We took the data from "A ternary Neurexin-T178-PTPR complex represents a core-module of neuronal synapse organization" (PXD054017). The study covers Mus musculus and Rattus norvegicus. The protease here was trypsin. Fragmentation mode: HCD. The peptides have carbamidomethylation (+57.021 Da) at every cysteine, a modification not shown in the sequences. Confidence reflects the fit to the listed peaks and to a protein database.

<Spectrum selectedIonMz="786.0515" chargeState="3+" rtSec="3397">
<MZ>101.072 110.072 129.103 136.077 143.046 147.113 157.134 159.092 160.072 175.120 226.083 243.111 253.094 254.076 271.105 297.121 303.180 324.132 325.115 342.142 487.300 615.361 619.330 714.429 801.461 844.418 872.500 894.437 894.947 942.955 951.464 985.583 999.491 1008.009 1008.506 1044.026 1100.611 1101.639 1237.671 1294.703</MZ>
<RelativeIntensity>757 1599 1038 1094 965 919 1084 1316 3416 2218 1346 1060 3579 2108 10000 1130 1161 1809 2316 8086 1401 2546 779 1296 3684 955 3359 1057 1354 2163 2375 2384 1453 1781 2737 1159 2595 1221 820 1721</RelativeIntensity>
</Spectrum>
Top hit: [+27.9949]-NQALNTDNYGHDLASVQALQR 80%
Fragment annotation: y_1 = 175.12, y_2 = 303.18, y_4 = 487.30, y_5 = 615.36, y_6 = 714.43, y_7 = 801.46, y_8 = 872.50, y_9 = 985.58, y_10 = 1100.61, y_11 = 1237.67, y_12 = 1294.70, y_16^2+ = 894.44, y_17^2+ = 951.46, y_18^2+ = 1008.01, b_1 = 143.05, b_2 = 271.11, b_3 = 342.14, y_17-17^2+ = 942.96, y_18-17^2+ = 999.49, b_2-18 = 253.09, b_2-17 = 254.08, b_3-18 = 324.13, b_3-17 = 325.12, a_2 = 243.11, immonium Q = 101.07, immonium H = 110.07, immonium Y = 136.08, y_18^2+ iso1 = 1008.51